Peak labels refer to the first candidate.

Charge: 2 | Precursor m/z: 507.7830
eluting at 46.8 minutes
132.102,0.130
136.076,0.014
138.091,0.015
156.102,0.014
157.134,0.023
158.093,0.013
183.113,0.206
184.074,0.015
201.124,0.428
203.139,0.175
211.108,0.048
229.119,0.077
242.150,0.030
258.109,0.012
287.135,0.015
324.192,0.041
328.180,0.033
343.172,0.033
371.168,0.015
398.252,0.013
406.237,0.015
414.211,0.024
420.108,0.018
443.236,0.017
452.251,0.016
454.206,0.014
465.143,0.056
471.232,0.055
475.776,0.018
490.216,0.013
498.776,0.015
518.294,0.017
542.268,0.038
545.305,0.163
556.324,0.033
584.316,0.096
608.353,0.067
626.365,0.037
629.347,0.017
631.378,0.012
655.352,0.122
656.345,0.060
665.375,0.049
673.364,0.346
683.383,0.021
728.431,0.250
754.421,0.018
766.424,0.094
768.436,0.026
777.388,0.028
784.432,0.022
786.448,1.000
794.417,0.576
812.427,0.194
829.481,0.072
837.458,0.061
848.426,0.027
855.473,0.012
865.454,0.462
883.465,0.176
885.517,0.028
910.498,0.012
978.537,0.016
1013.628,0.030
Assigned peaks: y1 +L 132.102; y2 +A 203.139; y5 +RGE 545.305; y6 +Q 673.364; y7 +L 786.448; y8 +V 885.517; b2 +EV 229.119; b5 +LQR 626.365; b6 +G 683.383; b7 +E 812.427; b8 +A 883.465; y6-H2O 655.352; y6-H2O++ 328.180; y7-H2O 768.436; b2-H2O 211.108; b3-H2O 324.192; b4-H2O 452.251; b5-H2O 608.353; b6-H2O 665.375; b7-H2O 794.417; b8-H2O 865.454; a2 201.124; a7 784.432; a8 855.473; precursor-H2O++ 498.776; int LQ 242.150; int GEA 258.109; int RGE 343.172; int LQR 398.252; int RGEA 414.211; int QRGE 471.232
Candidates, best first:
1) EVLQRGEAL - very high, 99%
Modified residues: none
Precursor error: +0.9 ppm
Intensity explained: 77%
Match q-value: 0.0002
Source protein: Vesicle-trafficking protein SEC22b (SEC22B, O75396)
Species: Homo sapiens
Stretches of unproven order: none

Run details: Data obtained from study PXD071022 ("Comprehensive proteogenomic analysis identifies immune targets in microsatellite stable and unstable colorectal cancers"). The sample analysed here came from Homo sapiens. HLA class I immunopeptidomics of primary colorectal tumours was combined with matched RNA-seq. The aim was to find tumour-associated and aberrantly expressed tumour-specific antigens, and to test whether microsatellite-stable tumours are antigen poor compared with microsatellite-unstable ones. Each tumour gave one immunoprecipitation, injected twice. Protease treatment was omitted before the peptides were measured. Tandem mass spectra were obtained on Orbitrap Ascend.